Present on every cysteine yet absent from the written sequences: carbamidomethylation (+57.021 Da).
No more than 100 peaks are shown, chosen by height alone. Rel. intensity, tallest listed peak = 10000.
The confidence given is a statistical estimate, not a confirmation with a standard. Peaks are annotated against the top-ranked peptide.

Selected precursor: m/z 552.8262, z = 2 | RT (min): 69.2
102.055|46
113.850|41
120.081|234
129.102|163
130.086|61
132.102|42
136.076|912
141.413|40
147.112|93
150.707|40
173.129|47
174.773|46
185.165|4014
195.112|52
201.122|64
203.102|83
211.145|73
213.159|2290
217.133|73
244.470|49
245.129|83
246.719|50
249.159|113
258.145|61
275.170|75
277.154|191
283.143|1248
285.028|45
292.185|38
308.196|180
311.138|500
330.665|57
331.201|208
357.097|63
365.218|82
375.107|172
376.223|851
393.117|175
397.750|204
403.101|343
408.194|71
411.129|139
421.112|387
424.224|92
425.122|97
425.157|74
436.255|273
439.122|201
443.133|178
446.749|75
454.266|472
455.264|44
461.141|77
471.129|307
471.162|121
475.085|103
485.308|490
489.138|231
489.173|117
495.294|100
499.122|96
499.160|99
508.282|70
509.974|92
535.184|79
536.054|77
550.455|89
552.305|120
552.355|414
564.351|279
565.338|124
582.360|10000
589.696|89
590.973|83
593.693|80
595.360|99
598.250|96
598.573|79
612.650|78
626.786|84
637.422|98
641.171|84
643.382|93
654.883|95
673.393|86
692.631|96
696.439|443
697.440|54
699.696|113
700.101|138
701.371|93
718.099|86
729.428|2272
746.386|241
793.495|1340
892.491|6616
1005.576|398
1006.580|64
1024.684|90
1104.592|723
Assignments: 120.081 = immonium F; 129.102 = y1-H2O; 130.086 = y1-NH3; 136.076 = immonium Y; 147.112 = y1; 185.165 = a2; 195.112 = internal-PP; 211.145 = internal-PL; 213.159 = b2; 217.133 = internal-FP-CO; 245.129 = internal-FP; 249.159 = internal-IY-CO; 258.145 = y2-NH3; 275.170 = y2; 277.154 = internal-IY; 283.143 = internal-YF-CO; 308.196 = internal-PPL; 311.138 = internal-YF; 365.218 = y6++; 376.223 = b3; 408.194 = internal-YFP; 424.224 = internal-IYF; 436.255 = internal-PPLQ; 446.749 = y7++; 455.264 = internal-FPPL; 485.308 = y4; 565.338 = y5-NH3; 582.360 = y5; 729.428 = y6; 892.491 = y7; 1005.576 = y8; 1006.580 = y8 13C
Putative peptide: VIYFPPLQK - 99%
PTMs: none; Chemical formula: C56H85N11O12; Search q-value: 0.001; Protein: Calcium-transporting ATPase type 2C member 1 (ATP2C1, P98194); Location: 858-866; Species: Homo sapiens; Observed mass: 1103.638 Da; Residues the ladder does not order: P6-L7

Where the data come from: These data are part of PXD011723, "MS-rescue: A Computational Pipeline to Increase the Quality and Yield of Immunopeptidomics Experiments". Organism of origin: Homo sapiens. Recorded for this sample: strain: Jurkat; material: cells; health: T-cell acute lymphoblastic leukemia; treatment: lysis with Triton X-100; dose: 0.113% (w/v); detergent concentration: high relative to critical micelle concentration; extract: HLA class I immunoprecipitation (W6/32); fraction: pooled even fractions. The spectra come from peptides that were not subjected to protease digestion. Instrument: Orbitrap Fusion Lumos.